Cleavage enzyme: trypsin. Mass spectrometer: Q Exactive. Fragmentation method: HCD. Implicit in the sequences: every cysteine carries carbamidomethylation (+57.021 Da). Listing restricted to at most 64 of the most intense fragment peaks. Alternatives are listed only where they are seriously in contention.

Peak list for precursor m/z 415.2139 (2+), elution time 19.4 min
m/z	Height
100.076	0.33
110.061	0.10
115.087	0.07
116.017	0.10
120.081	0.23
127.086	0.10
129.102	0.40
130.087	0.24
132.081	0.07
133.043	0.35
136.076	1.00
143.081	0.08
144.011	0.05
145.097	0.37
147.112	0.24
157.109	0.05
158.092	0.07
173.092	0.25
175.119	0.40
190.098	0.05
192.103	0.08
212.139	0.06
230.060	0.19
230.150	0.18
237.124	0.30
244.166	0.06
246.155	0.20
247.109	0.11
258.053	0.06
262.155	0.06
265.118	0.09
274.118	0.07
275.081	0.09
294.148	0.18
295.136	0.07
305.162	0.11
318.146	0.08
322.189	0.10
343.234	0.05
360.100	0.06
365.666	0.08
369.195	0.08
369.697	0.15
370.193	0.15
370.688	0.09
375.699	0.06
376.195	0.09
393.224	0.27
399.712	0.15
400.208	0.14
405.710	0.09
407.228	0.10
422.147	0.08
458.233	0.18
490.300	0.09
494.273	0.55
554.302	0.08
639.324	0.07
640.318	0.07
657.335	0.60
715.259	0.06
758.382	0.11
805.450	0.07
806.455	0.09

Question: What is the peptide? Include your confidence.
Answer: ATYTAFR
Estimated confidence: 99%

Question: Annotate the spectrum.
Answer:
175.119	y1
322.189	y2
393.224	y3
494.273	y4
657.335	y5
758.382	y6
173.092	b2
157.109	y1-H2O
158.092	y1-NH3
305.162	y2-NH3
376.195	y3-NH3
639.324	y5-H2O
370.688	y6-H2O++
318.146	b3-H2O
145.097	a2
237.124	int. TY-CO
247.109	int. TY-H2O
265.118	int. TY
120.081	Imm-F
136.076	Imm-Y